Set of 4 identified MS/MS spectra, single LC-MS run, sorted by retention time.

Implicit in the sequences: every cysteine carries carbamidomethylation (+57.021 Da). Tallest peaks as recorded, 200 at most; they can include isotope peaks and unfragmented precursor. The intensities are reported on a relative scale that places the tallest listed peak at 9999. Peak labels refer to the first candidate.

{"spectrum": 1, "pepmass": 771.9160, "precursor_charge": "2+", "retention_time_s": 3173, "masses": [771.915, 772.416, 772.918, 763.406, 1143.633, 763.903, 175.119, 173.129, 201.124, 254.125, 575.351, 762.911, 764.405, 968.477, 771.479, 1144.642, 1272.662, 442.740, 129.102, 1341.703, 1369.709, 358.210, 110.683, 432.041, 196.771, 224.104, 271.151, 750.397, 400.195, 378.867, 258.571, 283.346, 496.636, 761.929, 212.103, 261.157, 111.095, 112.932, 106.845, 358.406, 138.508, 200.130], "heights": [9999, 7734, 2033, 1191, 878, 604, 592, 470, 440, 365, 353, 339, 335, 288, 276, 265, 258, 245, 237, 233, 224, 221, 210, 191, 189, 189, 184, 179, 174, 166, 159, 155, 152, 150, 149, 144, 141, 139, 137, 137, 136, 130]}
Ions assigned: precursor^2 771.915, precursor^2 isotope 772.416, precursor^2 2nd isotope 772.918, precursor-17^2 763.406, y10 1143.633, precursor-17^2 isotope 763.903, y1 175.119, internal SL-28 173.129, internal SL 201.124, b2-17 254.125, y5 575.351, precursor-18^2 762.911, precursor-17^2 2nd isotope 764.405, b8 968.477, y10 isotope 1144.642, y11 1272.662, y3-17 358.210, b2 271.151, b3 400.195
Call: NREPTQLESLSIR
Confidence in the match: 90%
Mods: none
Calculated mass: 1541.8162 Da
Mass error: +0.8 ppm
Cleavages seen: 4 of 12
Measured neutral mass: 1541.817 Da

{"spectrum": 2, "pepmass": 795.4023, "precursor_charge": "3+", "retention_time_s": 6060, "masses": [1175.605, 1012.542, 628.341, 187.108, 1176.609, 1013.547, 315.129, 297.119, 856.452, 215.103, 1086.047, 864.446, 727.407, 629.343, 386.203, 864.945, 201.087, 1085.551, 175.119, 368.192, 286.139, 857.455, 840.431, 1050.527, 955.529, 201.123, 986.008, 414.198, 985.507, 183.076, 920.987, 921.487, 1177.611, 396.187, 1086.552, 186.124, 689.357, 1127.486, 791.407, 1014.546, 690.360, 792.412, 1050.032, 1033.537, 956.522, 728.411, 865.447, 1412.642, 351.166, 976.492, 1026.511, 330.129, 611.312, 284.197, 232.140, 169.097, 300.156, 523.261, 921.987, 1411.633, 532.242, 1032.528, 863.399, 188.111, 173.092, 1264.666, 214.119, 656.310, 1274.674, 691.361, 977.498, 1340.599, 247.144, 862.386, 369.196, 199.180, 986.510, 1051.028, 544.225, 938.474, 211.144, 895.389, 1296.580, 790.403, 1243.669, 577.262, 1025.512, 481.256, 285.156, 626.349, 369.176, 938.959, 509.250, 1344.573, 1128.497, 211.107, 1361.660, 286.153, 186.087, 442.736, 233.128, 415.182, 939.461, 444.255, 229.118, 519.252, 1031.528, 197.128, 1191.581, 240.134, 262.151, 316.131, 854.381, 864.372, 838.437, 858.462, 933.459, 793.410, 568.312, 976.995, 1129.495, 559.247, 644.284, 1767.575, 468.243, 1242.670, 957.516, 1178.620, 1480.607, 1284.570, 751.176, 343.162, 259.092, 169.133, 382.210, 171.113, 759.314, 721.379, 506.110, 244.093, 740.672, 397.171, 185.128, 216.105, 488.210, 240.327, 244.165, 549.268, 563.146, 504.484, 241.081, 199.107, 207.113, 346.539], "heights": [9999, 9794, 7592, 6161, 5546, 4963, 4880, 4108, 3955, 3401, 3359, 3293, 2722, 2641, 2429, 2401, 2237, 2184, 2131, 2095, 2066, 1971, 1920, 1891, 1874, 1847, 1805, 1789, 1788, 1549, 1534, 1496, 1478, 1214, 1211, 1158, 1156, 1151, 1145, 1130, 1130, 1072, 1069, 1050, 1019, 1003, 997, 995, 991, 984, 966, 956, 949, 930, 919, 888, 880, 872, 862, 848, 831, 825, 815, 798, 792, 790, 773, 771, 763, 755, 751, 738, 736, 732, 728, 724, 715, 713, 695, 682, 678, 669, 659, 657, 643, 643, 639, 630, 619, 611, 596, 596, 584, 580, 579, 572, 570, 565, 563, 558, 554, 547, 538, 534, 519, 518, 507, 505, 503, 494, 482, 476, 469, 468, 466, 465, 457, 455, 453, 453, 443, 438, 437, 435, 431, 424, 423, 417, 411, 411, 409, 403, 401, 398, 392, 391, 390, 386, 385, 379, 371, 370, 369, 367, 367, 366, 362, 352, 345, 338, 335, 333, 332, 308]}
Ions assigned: a2 187.108, b2 215.103, y19^2 isotope 1086.047, y15^2 864.446, y15^2 isotope 864.945, y19^2 1085.551, y1 175.119, b3 286.139, y7 840.431, y9-18 1050.527, y17^2 isotope 986.008, y17^2 985.507, y16^2 920.987, y16^2 isotope 921.487, y19^2 2nd isotope 1086.552, y18^2 1050.032, y15^2 2nd isotope 865.447, internal AEE 330.129, internal VAE 300.156, y16^2 2nd isotope 921.987, a2 isotope 188.111, y11 1264.666, y5 656.310, y17^2 2nd isotope 986.510, b5 544.225, b4 415.182, y4 519.252, y2 262.151, b4-18 397.171, b2 isotope 216.105
Call: DVAEEIGSYRPVIDALHEQSR
Confidence in the match: 99%
Mods: none
Calculated mass: 2383.1768 Da
Mass error: +3.5 ppm
Cleavages seen: 11 of 20
Measured neutral mass: 2383.185 Da

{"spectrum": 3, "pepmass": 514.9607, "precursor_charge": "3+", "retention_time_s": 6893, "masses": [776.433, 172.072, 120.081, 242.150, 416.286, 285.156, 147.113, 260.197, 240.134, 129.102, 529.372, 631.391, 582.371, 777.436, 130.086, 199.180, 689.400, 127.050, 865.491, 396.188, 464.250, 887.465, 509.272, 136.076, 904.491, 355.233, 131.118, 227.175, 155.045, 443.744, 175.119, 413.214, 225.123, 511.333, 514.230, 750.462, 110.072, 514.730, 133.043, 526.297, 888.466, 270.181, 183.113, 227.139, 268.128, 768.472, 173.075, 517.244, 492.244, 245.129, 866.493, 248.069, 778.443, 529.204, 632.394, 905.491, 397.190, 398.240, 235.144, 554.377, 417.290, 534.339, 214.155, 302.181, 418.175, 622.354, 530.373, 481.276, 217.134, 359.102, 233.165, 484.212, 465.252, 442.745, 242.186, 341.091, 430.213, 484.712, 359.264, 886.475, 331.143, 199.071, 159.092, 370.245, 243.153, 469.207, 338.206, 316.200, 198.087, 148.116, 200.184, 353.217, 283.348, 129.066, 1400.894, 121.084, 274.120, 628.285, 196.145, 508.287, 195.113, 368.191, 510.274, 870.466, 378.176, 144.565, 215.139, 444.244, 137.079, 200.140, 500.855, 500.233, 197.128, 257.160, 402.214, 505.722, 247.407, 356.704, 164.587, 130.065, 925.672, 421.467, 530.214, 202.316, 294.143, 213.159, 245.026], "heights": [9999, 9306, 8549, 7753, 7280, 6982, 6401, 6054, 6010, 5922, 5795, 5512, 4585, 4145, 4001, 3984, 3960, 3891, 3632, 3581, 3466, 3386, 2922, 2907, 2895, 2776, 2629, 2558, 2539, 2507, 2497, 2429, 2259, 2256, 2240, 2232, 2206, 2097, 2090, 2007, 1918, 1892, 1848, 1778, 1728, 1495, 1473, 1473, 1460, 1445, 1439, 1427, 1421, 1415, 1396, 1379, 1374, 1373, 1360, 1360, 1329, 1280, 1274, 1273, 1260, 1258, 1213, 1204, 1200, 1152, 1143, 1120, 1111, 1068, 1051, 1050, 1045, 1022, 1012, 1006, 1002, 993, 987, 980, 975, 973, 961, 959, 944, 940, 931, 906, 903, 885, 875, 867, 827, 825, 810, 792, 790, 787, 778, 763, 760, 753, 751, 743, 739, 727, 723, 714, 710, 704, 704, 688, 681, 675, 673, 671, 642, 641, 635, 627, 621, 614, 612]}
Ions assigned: y7 776.433, b2 172.072, y4 416.286, b3 285.156, y1 147.113, y2 260.197, y1-18 129.102, y5 529.372, y7 isotope 777.436, y1-17 130.086, y6 689.400, b4-17 396.188, y8-17 887.465, b5-17 509.272, y8 904.491, internal LQL 355.233, b2-17 155.045, y8-18^2 443.744, b4 413.214, immonium C(cam) 133.043, b5 526.297, y8-17 isotope 888.466, internal LGV 270.181, b3-17 268.128, b2 isotope 173.075, y7 2nd isotope 778.443, y8 isotope 905.491, b4-17 isotope 397.190, y4 isotope 417.290, internal SCLG 418.175, b6-17 622.354, y5 isotope 530.373, y2-18 242.186, internal CLGV 430.213, y3 359.264, y8-18 886.475, internal CLG 331.143, y1 isotope 148.116, b5-18 508.287, b5-17 isotope 510.274, y8-18^2 isotope 444.244, a3 257.160
Call: GNLQLLQSCLGVLK
Confidence in the match: 99%
Mods: only the fixed ones
Calculated mass: 1541.8599 Da
Mass error: +0.2 ppm
Cleavages seen: 12 of 13
Measured neutral mass: 1541.860 Da

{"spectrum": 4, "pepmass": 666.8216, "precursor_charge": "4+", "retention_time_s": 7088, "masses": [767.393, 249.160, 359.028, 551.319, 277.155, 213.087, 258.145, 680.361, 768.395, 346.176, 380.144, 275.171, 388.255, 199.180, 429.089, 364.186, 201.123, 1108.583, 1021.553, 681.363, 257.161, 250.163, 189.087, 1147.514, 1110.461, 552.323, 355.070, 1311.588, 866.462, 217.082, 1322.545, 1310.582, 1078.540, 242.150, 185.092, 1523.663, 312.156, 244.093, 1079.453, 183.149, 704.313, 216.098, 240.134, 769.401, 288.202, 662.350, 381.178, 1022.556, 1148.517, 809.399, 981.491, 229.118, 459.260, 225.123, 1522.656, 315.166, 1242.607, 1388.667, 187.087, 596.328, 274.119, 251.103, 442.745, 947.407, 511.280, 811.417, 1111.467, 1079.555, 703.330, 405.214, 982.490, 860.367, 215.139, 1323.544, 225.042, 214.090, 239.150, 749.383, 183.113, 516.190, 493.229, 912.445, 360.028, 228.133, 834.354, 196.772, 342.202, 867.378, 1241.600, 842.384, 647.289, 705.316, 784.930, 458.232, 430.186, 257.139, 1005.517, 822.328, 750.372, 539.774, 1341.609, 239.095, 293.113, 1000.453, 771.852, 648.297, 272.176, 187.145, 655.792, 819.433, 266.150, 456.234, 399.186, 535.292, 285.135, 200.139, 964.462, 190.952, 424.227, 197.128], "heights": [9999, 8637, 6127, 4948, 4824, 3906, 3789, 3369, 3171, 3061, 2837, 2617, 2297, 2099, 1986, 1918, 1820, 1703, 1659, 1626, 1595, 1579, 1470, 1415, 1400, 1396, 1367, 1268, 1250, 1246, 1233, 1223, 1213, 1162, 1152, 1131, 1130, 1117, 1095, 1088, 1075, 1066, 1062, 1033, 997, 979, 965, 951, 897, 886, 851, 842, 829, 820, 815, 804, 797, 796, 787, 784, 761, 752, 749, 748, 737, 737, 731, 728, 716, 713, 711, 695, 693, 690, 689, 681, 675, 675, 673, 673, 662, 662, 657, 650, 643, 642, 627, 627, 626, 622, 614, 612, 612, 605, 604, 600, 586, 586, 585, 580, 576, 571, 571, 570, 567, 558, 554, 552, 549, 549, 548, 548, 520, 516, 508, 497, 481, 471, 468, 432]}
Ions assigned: y6 767.393, a2 249.160, y4 551.319, b2 277.155, internal PD 213.087, y2-17 258.145, y5 680.361, y6 isotope 768.395, b3-18 346.176, internal SEY 380.144, y2 275.171, y3 388.255, b3 364.186, internal SL 201.123, y5 isotope 681.363, y2-18 257.161, a2 isotope 250.163, internal SE-28 189.087, y4 isotope 552.323, y7 866.462, internal SE 217.082, y9 1078.540, internal LQ 242.150, internal PD-28 185.092, internal PDV 312.156, internal NE 244.093, internal NE-28 216.098, y6 2nd isotope 769.401, y5-18 662.350, y8 981.491, b4-18 459.260, internal SLN 315.166, y10 isotope 1242.607, y11 1388.667, internal YS 251.103, b6-17 703.330, internal YLQ 405.214, y8 isotope 982.490, internal PD isotope 214.090, y6-18 749.383, internal SL-18 183.113, internal SEYL 493.229, internal LN 228.133, y10 1241.600, internal HF-28 257.139, y6-17 750.372, y9^2 539.774, internal EY 293.113, internal PDVS 399.186, internal HF 285.135, internal LN-28 200.139, y8-17 964.462
Call: IYSLNEGYAQHFYPDVSEYLQK
Confidence in the match: 99%
Mods: none
Calculated mass: 2663.2544 Da
Mass error: +1.1 ppm
Cleavages seen: 12 of 21
Measured neutral mass: 2663.257 Da

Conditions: Material from Dicentrarchus labrax was analysed. Sample conditions: material: liver; time: 85 days of feeding. For digestion, trypsin was used. Instrument for these spectra: Q Exactive.